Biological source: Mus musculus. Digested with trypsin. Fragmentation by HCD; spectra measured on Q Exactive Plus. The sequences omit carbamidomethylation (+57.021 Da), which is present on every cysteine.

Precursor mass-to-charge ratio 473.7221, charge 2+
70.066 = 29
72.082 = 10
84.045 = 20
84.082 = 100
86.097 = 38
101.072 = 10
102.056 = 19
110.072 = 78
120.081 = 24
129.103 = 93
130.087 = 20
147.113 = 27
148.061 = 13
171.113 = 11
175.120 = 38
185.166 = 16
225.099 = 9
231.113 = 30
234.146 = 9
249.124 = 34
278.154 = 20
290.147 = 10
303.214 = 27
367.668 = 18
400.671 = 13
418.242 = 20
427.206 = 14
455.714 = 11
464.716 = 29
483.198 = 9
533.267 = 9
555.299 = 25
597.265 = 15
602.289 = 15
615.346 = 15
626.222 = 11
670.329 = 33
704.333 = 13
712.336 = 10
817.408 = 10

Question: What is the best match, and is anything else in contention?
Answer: {"EFDHDRK": "99%"}

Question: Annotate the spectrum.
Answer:
| m/z | ion |
|---|---|
| 147.113 | y1 |
| 303.214 | y2 |
| 418.242 | y3 |
| 555.299 | y4 |
| 278.154 | y4(2+) |
| 670.329 | y5 |
| 400.671 | b6(2+) |
| 129.103 | y1-18 |
| 130.087 | y1-17 |
| 626.222 | b5-18 |
| 102.056 | a1 |
| 249.124 | a2 |
| 464.716 | precursor-18(2+) |
| 84.045 | imm E-18 |
| 84.082 | imm K-17 |
| 110.072 | imm H |
| 120.081 | imm F |